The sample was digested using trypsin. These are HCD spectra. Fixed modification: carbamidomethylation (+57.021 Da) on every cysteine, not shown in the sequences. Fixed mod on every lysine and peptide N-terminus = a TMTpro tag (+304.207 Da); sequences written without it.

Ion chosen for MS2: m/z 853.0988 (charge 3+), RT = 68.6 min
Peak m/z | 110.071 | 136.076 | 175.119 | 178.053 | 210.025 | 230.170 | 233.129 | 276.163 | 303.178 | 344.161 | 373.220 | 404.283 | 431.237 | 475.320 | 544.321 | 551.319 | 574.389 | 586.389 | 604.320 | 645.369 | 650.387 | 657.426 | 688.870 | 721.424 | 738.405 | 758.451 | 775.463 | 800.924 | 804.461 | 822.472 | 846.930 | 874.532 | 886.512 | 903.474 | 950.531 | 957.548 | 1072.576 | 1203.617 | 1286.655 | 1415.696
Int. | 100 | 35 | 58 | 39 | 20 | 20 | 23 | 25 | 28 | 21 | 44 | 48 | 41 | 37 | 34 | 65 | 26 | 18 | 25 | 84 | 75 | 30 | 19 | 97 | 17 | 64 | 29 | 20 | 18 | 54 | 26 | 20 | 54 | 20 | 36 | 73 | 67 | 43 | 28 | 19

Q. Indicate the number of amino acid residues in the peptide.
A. Number of residues: 19.

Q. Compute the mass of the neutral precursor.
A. (m/z − 1.00728) × 3 = 2556.275 Da.

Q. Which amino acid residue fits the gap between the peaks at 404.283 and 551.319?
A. The step is 147.036; methionine (M) with oxidation has residue mass 147.035 and matches it.

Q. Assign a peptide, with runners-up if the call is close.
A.
#1 VM[+15.9949]VATQQEM[+15.9949]MDAQLTLQQR, probability 0.95

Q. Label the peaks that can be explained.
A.
* 175.12 = y1
* 303.18 = y2
* 431.24 = y3
* 544.32 = y4
* 645.37 = y5
* 758.45 = y6
* 886.51 = y7
* 957.55 = y8
* 1072.58 = y9
* 1203.62 = y10
* 404.28 = b1
* 551.32 = b2
* 650.39 = b3
* 721.42 = b4
* 822.47 = b5
* 950.53 = b6
* 1286.66 = y11-CH4SO
* 1415.70 = y12-CH4SO
* 586.39 = b3-CH4SO
* 657.43 = b4-CH4SO
* 804.46 = b5-H2O

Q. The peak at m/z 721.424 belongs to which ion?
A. At m/z 721.424: b4, corresponding to the first 4 residues (VMVA), charge 1+.